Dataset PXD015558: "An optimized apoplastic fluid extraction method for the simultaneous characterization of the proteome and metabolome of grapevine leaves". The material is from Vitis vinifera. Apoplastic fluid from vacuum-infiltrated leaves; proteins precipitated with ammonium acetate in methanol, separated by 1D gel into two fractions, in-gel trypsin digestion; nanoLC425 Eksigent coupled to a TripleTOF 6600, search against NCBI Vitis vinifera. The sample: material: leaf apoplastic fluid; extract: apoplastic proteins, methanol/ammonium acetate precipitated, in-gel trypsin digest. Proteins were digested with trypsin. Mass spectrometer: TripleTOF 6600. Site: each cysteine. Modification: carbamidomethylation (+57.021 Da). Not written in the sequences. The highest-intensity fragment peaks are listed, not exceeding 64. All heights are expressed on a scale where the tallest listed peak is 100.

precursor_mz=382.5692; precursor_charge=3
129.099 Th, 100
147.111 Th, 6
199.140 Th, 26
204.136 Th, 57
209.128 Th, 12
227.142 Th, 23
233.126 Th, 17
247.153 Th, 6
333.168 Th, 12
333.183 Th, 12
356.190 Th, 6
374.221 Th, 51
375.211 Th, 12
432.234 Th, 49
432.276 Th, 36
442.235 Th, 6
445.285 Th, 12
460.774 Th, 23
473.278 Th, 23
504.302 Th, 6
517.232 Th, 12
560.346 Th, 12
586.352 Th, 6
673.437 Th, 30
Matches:
  [Delta:H(2)C(2)]-LSFVLKVEGK (90%)
Calculated mass: 1144.6856 Da; Error: +0.2 ppm; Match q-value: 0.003; Neutral mass: 1144.686 Da; Residues whose order the peaks leave open: L1-S2
Ions assigned:
* 204.136 = y2
* 374.221 = b3
* 432.234 = y4
* 673.437 = y6
* 199.140 = a2
* 227.142 = b2
* 473.278 = b4
* 209.128 = b2-18
* 333.183 = y3
* 445.285 = a4
* 560.346 = y5
* 147.111 = y1
* 356.190 = b3-18
* 586.352 = b5